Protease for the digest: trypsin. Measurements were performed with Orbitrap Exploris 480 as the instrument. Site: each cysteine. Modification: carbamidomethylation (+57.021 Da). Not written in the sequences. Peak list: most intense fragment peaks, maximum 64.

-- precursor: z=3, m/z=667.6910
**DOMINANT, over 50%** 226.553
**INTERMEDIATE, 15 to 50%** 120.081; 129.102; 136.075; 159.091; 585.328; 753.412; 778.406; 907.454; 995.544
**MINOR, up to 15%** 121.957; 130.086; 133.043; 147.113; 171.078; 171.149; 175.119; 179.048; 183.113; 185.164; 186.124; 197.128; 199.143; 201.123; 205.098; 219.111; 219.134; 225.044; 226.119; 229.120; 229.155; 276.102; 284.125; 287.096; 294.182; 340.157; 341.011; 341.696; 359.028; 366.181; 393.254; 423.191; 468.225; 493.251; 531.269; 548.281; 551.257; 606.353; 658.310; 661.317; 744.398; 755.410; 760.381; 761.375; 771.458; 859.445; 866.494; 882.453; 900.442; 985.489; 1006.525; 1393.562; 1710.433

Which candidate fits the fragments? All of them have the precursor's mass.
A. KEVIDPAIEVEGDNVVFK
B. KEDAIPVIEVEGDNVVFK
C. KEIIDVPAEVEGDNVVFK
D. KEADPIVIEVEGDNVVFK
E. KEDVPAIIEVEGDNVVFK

The answer is A. For the b and y ions, the match counts are 13 for A, 11 for B, 10 for C, 11 for D and 11 for E.

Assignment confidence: 0.99
Assignments: 147.113 = y1; 294.182 = y2; 393.254 = y3; 197.128 = y3++; 606.353 = y5; 778.406 = y7; 907.454 = y8; 1006.525 = y9; 585.328 = b5; 341.696 = b6++; 753.412 = b7; 866.494 = b8; 995.544 = b9; 129.102 = y1-H2O; 130.086 = y1-NH3; 761.375 = y7-NH3; 284.125 = int DPA; 287.096 = int GDN; 120.081 = imm. F